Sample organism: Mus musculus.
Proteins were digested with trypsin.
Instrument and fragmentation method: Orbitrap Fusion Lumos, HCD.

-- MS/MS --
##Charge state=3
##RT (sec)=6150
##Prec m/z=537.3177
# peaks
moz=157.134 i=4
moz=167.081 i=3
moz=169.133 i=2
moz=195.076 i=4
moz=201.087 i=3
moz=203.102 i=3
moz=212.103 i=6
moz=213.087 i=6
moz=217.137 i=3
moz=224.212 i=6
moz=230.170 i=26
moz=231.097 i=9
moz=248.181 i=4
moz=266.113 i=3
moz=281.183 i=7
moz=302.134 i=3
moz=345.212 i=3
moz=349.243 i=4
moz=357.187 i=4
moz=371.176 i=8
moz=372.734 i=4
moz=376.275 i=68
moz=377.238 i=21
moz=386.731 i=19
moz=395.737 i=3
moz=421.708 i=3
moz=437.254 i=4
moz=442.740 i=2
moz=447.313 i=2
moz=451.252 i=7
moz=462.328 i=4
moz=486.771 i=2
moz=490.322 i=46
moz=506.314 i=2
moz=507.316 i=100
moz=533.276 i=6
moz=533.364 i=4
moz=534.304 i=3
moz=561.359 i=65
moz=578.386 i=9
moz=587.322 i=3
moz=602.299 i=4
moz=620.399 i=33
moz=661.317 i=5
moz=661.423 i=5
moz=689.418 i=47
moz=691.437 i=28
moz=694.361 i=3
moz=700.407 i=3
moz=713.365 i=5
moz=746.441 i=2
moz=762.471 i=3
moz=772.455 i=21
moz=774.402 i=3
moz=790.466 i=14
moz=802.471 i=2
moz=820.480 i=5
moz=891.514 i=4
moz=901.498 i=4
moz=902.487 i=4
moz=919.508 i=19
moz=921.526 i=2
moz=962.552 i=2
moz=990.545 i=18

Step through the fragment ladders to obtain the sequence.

Precursor: m/z 537.3177; charge: 3+; neutral mass: 1608.931 Da.

Stepping through the y ions from the C-terminus, beginning from water plus a proton (19.018):
y1 376.275: +357.257 = K(+229.16)
y2 507.316: +131.041 = M
y3 620.399: +113.083 = L/I
y4 691.437: +71.038 = A
y5 820.480: +129.043 = E
y6 921.526: +101.046 = T
MH+ - last y ion: 688.41 = a gap (residues unknown)

Starting from a proton (1.007), the b series reads from the N-terminus:
b1 377.238: +376.231 = F with the terminal +229.16
b2 490.322: +113.084 = L/I
b3 561.359: +71.037 = A
b4 689.418: +128.059 = Q
b5 790.466: +101.048 = T
b6 919.508: +129.042 = E
b7 990.545: +71.037 = A
Last b ion to MH+ minus water: 601.38 = a gap (residues unknown)

The matched sequence, [+229.1629]-FLAQTEALMK[+229.1629], has a theoretical mass of 1608.931 Da. Note that the steps do not separate L from I.

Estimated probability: 0.99
Assigned peaks: [(201.09, "EA internal"), (203.10, "TE-CO internal"), (213.09, "TE-H2O internal"), (230.17, "cleaved tag"), (231.10, "TE internal"), (302.13, "TEA internal"), (349.24, "a1"), (376.28, "y1"), (377.24, "b1"), (462.33, "a2"), (490.32, "b2"), (507.32, "y2"), (533.36, "a3"), (561.36, "b3"), (620.40, "y3"), (661.42, "a4"), (689.42, "b4"), (691.44, "y4"), (762.47, "a5"), (772.46, "b5-H2O"), (790.47, "b5"), (802.47, "y5-H2O"), (820.48, "y5"), (891.51, "a6"), (901.50, "b6-H2O"), (902.49, "b6-NH3"), (919.51, "b6"), (921.53, "y6"), (962.55, "a7"), (990.55, "b7")]